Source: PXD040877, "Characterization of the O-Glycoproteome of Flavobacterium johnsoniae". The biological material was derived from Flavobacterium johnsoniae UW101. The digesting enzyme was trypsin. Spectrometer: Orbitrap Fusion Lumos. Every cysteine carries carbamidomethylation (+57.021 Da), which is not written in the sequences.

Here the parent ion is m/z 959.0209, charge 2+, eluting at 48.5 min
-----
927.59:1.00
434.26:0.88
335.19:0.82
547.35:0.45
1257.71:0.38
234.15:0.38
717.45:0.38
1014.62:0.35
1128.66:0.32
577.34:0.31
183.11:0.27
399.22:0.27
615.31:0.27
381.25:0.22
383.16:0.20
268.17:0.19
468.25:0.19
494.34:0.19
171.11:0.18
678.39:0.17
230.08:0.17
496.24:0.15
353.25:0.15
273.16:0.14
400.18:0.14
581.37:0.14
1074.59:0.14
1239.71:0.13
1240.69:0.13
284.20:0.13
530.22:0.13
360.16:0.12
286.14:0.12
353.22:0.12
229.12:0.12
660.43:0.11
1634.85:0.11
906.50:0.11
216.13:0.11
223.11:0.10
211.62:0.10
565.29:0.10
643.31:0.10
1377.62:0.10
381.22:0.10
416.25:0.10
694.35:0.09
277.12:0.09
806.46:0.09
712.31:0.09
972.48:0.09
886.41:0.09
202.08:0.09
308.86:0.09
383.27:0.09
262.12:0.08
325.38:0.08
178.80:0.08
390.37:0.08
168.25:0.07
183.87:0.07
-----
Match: LGLDNFENSPLGLIVTSK, confident, 99%
Molecular formula: C86H141N21O28
Bond coverage: 13 of 17
From protein: T9SS type A sorting domain-containing protein (Fjoh_3108, A5FF99)
Protein positions: 194-211
Observed mass: 1916.027 Da
Peptide ends: one end was not made by the enzyme
Order not fixed by the main ion series: L1-G2, N5-F6, P10-L11, S17-K18
What each peak is:
| m/z | ion |
|---|---|
| 234.15 | y2 |
| 335.19 | y3 |
| 434.26 | y4 |
| 547.35 | y5 |
| 660.43 | y6 |
| 717.45 | y7 |
| 927.59 | y9 |
| 1014.62 | y10 |
| 1128.66 | y11 |
| 1257.71 | y12 |
| 171.11 | b2 |
| 284.20 | b3 |
| 399.22 | b4 |
| 216.13 | y2-H2O |
| 416.25 | y4-H2O |
| 1239.71 | y12-H2O |
| 1240.69 | y12-NH3 |
| 381.22 | b4-H2O |
| 496.24 | b5-NH3 |
| 643.31 | b6-NH3 |
| 202.08 | internal NS |
| 229.12 | internal LD |
| 230.08 | internal DN |
| 262.12 | internal NF |
| 268.17 | internal PLG |
| 277.12 | internal FE |
| 286.14 | internal GLD |
| 381.25 | internal PLGL |
| 383.27 | internal GLIV |
| 400.18 | internal GLDN |
| 494.34 | internal PLGLI |